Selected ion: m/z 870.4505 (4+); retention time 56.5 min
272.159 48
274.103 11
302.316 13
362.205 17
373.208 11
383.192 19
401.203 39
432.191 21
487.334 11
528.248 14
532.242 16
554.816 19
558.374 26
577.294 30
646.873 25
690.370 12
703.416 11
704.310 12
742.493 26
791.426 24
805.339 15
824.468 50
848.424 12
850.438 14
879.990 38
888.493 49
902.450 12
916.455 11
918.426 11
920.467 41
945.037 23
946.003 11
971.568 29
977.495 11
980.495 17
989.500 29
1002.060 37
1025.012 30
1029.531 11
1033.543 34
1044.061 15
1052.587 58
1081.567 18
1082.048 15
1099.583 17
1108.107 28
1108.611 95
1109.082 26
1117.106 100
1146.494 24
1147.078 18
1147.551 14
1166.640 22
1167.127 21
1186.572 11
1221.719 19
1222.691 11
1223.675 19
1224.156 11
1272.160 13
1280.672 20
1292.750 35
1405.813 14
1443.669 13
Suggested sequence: SLAEMGDTLNNVETNLQNQIAIHNDAIAALRK with an M+1 precursor - 0.85; or SLAEMGDTLDNVETNLQNQIAIHNDAIAALRK - 0.05
Another sequence also explains some of the peaks.
Modifications: none
Observed mass: 3477.773 Da (M+1 peak)
Identified fragments, taking the likeliest candidate:
y20^2+ 1117.106
y10 1108.611
y19^2+ 1052.587
y15^2+ 824.468
y16^2+ 888.493
b3 272.159
b4 401.203
y16-NH3^2+ 879.990
y18^2+ 1002.060
y12 1292.750
y9 971.568
y20-H2O^2+ 1108.107
y5 558.374
y7 742.493
y12^2+ 646.873
b11 1146.494
y17^2+ 945.037
y21^2+ 1166.640
y23^2+ 1280.672
y11 1221.719
b4-H2O 383.192
y22^2+ 1223.675
y10^2+ 554.816
b5 532.242
b8 805.339
y19-NH3^2+ 1044.061
y13 1405.813
y23-NH3^2+ 1272.160
y13^2+ 703.416
y4 487.334
int(GDT) 274.103
b9 918.426
a4 373.208

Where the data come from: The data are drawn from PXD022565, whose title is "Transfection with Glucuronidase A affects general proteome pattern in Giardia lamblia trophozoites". The sample under study is from Giardia duodenalis assemblage B. Experimental condition: strain: WBC6; material: trophozoites; genotype: wild type (untransfected); medium: modified TYI-S-33. Enzyme: trypsin. Instrument: Q Exactive HF, HCD.